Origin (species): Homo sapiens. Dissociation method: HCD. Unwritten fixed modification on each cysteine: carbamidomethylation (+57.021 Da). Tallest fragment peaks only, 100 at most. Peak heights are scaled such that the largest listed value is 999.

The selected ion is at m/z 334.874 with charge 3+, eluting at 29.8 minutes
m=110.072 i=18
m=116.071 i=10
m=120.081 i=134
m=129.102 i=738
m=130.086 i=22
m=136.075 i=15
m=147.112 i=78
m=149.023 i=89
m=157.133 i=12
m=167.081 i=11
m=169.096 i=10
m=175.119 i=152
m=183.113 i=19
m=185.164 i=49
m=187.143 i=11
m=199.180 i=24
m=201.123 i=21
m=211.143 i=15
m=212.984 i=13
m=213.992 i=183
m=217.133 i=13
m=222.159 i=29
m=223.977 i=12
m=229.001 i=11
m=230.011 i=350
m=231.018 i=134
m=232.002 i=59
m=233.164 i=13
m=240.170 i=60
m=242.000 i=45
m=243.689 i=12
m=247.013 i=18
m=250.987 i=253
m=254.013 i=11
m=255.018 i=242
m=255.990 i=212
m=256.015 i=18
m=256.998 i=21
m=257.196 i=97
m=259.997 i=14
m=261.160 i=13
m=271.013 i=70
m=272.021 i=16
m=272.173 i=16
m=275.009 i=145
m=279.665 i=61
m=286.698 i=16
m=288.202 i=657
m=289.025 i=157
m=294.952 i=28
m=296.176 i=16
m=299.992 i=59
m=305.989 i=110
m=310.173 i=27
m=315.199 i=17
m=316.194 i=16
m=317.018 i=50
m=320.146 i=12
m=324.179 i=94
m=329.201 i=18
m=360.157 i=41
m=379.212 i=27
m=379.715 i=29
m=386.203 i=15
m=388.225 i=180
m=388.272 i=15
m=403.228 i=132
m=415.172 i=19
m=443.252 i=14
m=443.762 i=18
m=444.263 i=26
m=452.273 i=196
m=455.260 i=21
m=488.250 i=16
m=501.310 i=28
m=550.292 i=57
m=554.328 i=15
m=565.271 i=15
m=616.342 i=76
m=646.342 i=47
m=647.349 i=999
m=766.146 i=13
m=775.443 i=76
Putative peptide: VKKPFDLR
How sure: 0.99
Chemical formula: C47H79N13O11 | Calculated monoisotopic mass: 1001.6022 Da | Order not shown by the fragments: none
Fragment annotation: [(120.08, "immonium F"), (175.12, "y1"), (211.14, "b2-NH3"), (257.20, "int(KK)"), (288.20, "y2"), (324.18, "y5^2+"), (329.20, "precursor-NH3^3+"), (360.16, "int(PFD)"), (379.72, "y6-NH3^2+"), (386.20, "y3-NH3"), (388.23, "y6^2+"), (403.23, "y3"), (443.76, "y7-NH3^2+"), (452.27, "y7^2+"), (488.25, "int(KPFD)"), (550.29, "y4"), (647.35, "y5"), (775.44, "y6")]